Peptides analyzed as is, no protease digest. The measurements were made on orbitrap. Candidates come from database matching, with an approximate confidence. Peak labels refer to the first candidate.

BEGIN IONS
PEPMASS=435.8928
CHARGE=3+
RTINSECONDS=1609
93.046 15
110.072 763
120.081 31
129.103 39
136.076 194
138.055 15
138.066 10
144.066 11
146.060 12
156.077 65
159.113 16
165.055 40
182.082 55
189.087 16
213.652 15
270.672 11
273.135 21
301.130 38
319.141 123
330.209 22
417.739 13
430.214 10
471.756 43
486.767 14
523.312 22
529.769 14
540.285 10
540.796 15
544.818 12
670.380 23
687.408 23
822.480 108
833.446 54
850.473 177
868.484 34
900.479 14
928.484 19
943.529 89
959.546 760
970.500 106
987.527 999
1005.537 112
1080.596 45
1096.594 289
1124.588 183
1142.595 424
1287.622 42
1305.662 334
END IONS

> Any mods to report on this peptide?
No, none.

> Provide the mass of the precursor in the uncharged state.
1304.657 Da [(m/z − 1.00728) × 3].

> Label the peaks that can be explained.
y1+ +Y 182.082
y2+ +H 319.141
b3++ +RLR 213.652
b4++ +N 270.672
b5+ +F 687.408
b6+ +Y 850.473
b7+ +H 987.527
b8+ +H 1124.588
y2-H2O+ 301.130
b4-NH3+ 523.312
b5-NH3+ 670.380
b6-NH3+ 833.446
b7-NH3+ 970.500
a6+ 822.480
a8+ 1096.594
p-NH3+++ 430.214
p+ 1305.662
imm(H) 110.072
imm(F) 120.081
imm(Y) 136.076

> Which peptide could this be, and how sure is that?
RLRNFYHHY
Assignment confidence: almost certain, 99%
Runners-up: none

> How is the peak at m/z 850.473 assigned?
m/z 850.473 is b6+: the first 6 residues (RLRNFY), charge 1+.

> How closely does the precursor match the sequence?
The calculated m/z is 435.8915, so the error is +3.0 ppm.

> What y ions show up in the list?
y1 and y2.

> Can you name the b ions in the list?
b3, b4, b5, b6, b7 and b8.